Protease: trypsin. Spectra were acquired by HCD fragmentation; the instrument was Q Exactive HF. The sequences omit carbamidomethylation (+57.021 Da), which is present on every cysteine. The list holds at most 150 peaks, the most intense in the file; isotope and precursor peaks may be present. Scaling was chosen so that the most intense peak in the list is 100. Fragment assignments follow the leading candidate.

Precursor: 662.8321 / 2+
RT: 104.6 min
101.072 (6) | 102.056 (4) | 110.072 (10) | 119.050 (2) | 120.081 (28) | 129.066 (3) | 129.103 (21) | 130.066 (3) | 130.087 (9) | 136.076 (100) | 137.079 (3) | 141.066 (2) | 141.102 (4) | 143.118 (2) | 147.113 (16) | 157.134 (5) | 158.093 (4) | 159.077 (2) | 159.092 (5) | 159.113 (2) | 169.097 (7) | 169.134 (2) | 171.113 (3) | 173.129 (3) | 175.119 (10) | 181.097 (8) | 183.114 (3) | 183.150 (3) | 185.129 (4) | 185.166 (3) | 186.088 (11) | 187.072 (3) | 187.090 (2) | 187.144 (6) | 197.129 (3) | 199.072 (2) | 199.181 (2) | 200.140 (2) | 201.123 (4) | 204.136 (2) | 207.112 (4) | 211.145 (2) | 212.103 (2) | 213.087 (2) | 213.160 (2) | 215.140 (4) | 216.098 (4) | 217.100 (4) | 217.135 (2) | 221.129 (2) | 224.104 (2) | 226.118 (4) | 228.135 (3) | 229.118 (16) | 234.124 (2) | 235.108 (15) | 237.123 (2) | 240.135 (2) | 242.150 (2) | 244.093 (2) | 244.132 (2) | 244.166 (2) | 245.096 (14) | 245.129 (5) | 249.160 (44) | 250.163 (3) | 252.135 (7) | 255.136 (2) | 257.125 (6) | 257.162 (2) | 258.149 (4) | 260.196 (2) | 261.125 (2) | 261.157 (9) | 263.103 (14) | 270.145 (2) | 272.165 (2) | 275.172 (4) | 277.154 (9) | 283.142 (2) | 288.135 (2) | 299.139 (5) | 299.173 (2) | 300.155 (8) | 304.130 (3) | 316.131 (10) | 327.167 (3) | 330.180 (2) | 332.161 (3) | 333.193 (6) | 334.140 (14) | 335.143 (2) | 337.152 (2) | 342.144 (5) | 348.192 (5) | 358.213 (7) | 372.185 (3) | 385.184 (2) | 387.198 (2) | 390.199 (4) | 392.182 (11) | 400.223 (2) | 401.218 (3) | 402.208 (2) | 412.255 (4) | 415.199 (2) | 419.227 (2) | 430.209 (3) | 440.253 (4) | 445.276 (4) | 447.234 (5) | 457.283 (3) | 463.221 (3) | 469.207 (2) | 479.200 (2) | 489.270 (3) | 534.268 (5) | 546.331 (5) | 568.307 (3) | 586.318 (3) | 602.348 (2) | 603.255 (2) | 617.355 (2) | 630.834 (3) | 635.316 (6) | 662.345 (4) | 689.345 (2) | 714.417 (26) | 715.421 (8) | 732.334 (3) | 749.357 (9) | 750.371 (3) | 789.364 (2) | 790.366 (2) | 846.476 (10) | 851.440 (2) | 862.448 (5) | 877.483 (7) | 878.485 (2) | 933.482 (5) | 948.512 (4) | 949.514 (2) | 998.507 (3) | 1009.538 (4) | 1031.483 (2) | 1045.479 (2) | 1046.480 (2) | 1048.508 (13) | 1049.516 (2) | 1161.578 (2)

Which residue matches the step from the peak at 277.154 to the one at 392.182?
The observed gap, 115.028, agrees with the residue mass of aspartate (D), 115.027.

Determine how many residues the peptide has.
A total of 11 residues.

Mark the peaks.
y1 147.113, y2 333.193, y3 447.234, y4 534.268, y5 635.316, y6 749.357, y7 862.448, y8 933.482, y9 1048.508, b2 277.154, b3 392.182, b4 463.221, y1-H2O 129.103, y1-NH3 130.087, y3-NH3 430.209, y6-NH3 732.334, y9-NH3 1031.483, a2 249.160, internal ALN 299.173, internal LDA 300.155, internal ALNT 400.223, immonium Y 136.076, immonium W 159.092, immonium Y isotope 137.079, a2 isotope 250.163, y9 isotope 1049.516

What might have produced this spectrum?
YLDALNTSNWK
Certainty: near certain

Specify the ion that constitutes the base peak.
m/z 136.076 is labelled immonium Y, which refers to the immonium ion of tyrosine.

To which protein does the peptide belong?
DUF4440 domain-containing protein (CELE_T02D1.8, G5ECA7, Caenorhabditis elegans), residues 19 to 29.

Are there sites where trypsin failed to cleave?
Count: 0.